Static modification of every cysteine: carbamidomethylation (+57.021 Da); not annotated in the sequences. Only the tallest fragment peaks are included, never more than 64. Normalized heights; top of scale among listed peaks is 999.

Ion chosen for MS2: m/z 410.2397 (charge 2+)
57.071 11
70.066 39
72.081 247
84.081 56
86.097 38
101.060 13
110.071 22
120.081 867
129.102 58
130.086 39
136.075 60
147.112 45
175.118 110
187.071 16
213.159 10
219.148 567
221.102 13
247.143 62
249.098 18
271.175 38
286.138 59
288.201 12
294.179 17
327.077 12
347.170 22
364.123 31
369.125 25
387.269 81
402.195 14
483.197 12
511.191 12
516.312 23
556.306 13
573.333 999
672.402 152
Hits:
  FVGEVLR - very strong, 99%
Chemical formula: C38H62N10O10
Mass error: -0.2 ppm
Intensity explained: 86%
Protein: Large ribosomal subunit protein uL6 (rplF, A5FN06)
Position in protein: 167-173
Measured neutral mass: 818.465 Da
Residues the ladder does not order: none
Peak identities: {"175.118": "y1", "288.201": "y2", "387.269": "y3", "516.312": "y4", "573.333": "y5", "672.402": "y6", "247.143": "b2", "271.175": "y2-NH3", "556.306": "y5-NH3", "219.148": "a2", "187.071": "GE internal", "213.159": "VL internal", "286.138": "VGE internal", "72.081": "imm. V", "86.097": "imm. L/I", "120.081": "imm. F"}

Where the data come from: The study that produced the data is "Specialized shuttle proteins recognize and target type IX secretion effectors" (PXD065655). The specimen is from Flavobacterium johnsoniae. Experimental condition: strain: CJ1827 (streptomycin-resistant derivative of ATCC 17061); material: cell lysate; medium: Casitone Yeast Extract (CYE); extract: anti-GFP co-immunoprecipitation after DSSO cross-linking. Cleavage enzyme: trypsin. These spectra were measured on Q Exactive Plus. Fragment peaks have been charge-reduced to 1+ wherever their charge could be determined.